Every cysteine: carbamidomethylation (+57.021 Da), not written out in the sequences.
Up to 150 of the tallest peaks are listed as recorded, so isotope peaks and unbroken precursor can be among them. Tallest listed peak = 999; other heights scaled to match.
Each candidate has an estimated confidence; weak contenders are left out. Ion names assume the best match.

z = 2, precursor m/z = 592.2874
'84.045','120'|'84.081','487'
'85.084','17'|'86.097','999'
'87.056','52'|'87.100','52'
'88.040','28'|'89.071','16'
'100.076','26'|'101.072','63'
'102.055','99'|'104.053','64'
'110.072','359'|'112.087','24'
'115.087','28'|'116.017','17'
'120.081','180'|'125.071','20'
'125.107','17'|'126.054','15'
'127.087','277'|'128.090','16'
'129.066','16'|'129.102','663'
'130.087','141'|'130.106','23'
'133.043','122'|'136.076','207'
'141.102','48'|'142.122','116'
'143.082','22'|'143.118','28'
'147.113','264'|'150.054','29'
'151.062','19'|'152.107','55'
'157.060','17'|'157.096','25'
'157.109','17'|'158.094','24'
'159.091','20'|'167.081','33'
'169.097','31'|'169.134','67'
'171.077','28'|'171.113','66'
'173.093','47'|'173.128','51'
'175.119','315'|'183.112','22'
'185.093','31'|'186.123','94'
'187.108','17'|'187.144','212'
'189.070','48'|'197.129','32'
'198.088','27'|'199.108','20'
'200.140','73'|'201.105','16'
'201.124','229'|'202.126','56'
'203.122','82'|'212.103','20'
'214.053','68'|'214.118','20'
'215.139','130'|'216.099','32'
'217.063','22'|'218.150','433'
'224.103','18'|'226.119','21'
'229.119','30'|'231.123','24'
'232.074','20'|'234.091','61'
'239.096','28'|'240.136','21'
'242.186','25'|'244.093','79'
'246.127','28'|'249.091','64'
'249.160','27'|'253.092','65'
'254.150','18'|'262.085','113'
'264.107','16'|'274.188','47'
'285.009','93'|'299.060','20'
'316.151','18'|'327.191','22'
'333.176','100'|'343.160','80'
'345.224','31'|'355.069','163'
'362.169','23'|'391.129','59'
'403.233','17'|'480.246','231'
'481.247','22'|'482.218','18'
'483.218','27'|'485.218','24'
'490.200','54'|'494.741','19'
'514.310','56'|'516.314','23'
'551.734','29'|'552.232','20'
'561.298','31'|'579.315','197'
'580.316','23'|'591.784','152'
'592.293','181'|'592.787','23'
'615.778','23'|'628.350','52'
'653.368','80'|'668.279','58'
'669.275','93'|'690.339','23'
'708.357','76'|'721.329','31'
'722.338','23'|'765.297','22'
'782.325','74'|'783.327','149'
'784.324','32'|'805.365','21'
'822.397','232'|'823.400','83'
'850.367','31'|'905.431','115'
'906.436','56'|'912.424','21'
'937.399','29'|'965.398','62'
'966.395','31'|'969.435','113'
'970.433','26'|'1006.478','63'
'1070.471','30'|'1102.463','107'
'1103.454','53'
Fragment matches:
147.113 → y1 +K
218.150 → y2 +A
333.176 → y3 +D
480.246 → y4 +F
579.315 → y5 +V
708.357 → y6 +E
822.397 → y7 +N
969.435 → y8 +M(ox)
485.218 → y8++
1070.471 → y9 +T
215.139 → b2 +LT
362.169 → b3 +M(ox)
129.102 → y1-H2O
130.087 → y1-NH3
200.140 → y2-H2O
201.124 → y2-NH3
316.151 → y3-NH3
561.298 → y5-H2O
690.339 → y6-H2O
805.365 → y7-NH3
905.431 → y8-CH4SO
1006.478 → y9-CH4SO
197.129 → b2-H2O
187.144 → a2
343.160 → int. NEV
391.129 → int. M(ox)NE
490.200 → int. M(ox)NEV
84.045 → E-H2O immonium
84.081 → K-NH3 immonium
86.097 → L/I immonium
87.056 → N immonium
88.040 → D immonium
102.055 → E immonium
104.053 → M immonium
120.081 → F immonium
85.084 → K-NH3 immonium 13C
87.100 → L/I immonium 13C
130.106 → y1-H2O 13C
202.126 → y2-NH3 13C
481.247 → y4 13C
580.316 → y5 13C
823.400 → y7 13C
906.436 → y8-CH4SO 13C
970.433 → y8 13C
Peptide call: LTM(ox)NEVFDAK, probability 99%
Mass error: +1.0 ppm; Backbone bonds with an ion: 9 of 9; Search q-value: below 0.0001; Protein: Serine/threonine-protein phosphatase (DPMN_027203, A0A9D4LSF6); Residues: 26-35; Organism: Dreissena polymorpha; Observed mass: 1182.560 Da

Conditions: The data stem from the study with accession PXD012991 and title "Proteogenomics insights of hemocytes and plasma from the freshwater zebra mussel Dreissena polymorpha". This sample is of Dreissena polymorpha origin. The proteins underwent trypsin digestion. Spectra were acquired on Q Exactive.